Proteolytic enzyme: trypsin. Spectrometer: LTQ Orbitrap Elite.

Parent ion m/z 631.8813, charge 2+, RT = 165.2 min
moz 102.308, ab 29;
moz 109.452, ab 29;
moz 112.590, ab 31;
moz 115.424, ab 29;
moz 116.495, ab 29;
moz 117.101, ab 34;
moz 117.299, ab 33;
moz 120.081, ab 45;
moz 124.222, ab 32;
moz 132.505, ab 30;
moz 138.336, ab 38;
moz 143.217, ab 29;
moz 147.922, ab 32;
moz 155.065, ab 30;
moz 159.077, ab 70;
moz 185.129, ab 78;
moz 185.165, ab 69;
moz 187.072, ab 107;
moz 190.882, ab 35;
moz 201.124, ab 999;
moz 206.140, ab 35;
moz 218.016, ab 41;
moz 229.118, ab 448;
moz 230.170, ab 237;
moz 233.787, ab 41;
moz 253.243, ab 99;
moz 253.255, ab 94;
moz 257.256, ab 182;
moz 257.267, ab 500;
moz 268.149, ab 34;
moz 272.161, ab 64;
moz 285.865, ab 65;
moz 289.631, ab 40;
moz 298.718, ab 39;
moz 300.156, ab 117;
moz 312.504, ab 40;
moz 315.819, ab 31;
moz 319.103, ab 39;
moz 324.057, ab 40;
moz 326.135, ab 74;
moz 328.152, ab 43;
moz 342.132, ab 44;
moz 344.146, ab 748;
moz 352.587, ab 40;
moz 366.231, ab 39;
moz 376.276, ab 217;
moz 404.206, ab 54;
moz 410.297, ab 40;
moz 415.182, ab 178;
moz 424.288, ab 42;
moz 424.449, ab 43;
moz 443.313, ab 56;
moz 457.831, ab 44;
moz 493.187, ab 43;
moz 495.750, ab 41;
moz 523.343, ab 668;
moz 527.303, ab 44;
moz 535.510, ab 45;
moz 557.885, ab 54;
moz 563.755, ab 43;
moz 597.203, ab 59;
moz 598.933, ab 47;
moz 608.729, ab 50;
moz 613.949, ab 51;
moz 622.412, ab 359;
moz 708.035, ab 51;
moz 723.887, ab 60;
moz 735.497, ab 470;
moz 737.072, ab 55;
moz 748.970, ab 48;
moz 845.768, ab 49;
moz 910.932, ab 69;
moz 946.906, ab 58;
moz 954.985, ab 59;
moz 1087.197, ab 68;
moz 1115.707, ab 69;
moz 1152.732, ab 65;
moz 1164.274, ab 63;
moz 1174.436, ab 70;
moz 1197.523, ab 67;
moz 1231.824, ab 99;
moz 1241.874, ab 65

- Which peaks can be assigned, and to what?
  120.081 -> F immonium | 159.077 -> internal-DA-CO | 185.129 -> internal-AI | 187.072 -> internal-DA | 201.124 -> a2 | 229.118 -> b2 | 230.170 -> intact tag | 300.156 -> internal-IDA | 326.135 -> b3-H2O | 344.146 -> b3 | 376.276 -> y1 | 415.182 -> b4 | 523.343 -> y2 | 622.412 -> y3 | 735.497 -> y4

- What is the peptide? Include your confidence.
  DIDAILVFK[+229.1629]
Estimated confidence: 99%

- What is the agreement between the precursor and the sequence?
  The calculated m/z is 631.8815, so the error is -0.3 ppm.

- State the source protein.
  Vitellinogen open beta-sheet domain-containing protein (MGAL_10B011716, A0A8B6HL13), residues 849 to 857; number of other genes with the same peptide: 1.

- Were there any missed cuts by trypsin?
  Count: 0.

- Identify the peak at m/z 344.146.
  Peak m/z 344.146 -> b3: the first 3 residues (DID), charge 1+.